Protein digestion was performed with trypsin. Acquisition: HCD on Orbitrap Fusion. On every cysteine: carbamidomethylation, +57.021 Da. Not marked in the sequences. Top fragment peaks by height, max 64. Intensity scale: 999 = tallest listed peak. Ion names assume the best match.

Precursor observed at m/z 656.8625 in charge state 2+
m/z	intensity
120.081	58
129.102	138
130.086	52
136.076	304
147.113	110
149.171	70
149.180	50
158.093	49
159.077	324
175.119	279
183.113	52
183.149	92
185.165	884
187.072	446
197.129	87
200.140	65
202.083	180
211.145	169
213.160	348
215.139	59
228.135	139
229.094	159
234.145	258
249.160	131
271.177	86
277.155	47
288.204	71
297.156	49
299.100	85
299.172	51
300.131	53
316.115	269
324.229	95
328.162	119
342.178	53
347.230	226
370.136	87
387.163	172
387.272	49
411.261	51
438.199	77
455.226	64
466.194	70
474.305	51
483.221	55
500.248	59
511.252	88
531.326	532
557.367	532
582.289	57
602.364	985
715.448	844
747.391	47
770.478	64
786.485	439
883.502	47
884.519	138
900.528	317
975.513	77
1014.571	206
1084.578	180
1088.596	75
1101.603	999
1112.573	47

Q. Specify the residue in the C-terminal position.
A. Lysine [K].

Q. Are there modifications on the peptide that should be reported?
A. No.

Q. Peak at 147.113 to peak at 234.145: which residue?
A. With a residue mass of 87.032, serine (S) matches the gap of 87.032.

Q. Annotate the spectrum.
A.
147.113,y1
234.145,y2
347.230,y3
557.367,y5
770.478,y7
884.519,y8
187.072,b2
316.115,b3
129.102,y1-H2O
130.086,y1-NH3
159.077,a2

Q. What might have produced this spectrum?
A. DAEINNVPIISK
Probability correct: 99%
Likely co-fragmented peptide: LVSNNALAGSVLR (2+, m/z 657.38): y1 175.119, b2 213.160, y2 288.204, y3 387.272, y4 474.305, y5 531.326, y6 602.364, y7 715.448, y8 786.485, y9 900.528, y10 1014.571, y11 1101.603